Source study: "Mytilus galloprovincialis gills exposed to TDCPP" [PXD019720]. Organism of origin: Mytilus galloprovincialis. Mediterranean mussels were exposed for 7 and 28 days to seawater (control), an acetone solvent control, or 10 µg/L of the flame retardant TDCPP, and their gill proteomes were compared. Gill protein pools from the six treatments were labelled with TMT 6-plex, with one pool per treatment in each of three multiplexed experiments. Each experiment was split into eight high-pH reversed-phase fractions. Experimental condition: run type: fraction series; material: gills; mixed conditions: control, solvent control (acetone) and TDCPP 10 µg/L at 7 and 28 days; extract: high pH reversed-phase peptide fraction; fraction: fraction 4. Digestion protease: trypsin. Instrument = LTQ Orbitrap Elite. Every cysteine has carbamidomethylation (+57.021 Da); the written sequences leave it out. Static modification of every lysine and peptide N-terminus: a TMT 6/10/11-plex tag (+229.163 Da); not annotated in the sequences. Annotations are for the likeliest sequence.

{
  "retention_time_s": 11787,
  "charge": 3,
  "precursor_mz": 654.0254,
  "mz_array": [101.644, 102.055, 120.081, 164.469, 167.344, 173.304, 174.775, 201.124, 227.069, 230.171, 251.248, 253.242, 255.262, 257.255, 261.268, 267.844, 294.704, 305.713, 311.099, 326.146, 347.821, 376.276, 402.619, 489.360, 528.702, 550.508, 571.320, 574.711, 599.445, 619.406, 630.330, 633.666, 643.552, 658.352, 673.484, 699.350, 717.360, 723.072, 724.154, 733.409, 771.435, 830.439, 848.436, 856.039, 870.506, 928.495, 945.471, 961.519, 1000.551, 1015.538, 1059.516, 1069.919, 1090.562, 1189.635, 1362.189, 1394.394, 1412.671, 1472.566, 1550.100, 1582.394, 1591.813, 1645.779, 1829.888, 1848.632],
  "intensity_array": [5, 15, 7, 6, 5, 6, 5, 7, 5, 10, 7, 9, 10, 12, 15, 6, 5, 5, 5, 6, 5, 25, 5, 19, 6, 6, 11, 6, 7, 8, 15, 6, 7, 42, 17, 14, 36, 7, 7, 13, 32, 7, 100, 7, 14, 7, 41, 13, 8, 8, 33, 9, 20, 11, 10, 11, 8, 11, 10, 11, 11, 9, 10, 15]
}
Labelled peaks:
- 571.320: y5
- 658.352: y6
- 771.435: y7
- 870.506: y8
- 733.409: b4
- 848.436: b5
- 961.519: b6
- 1090.562: b7
- 1189.635: b8
- 102.055: imm E
- 120.081: imm F
- 230.171: whole tag
Best match: INFEDLEVISPIEGR (very strong, 99%)
Mods: only the fixed ones
Formula: C85[13C]4H143N20[15N]O28
Bond coverage: 7 of 14
Protein match: dolichyl-diphosphooligosaccharide--protein glycotransferase (MGAL_10B040928, A0A8B6GD52)
Residues: 780-794
Taxon: Mytilus galloprovincialis
Stretches of unproven order: I1-E4, P11-R15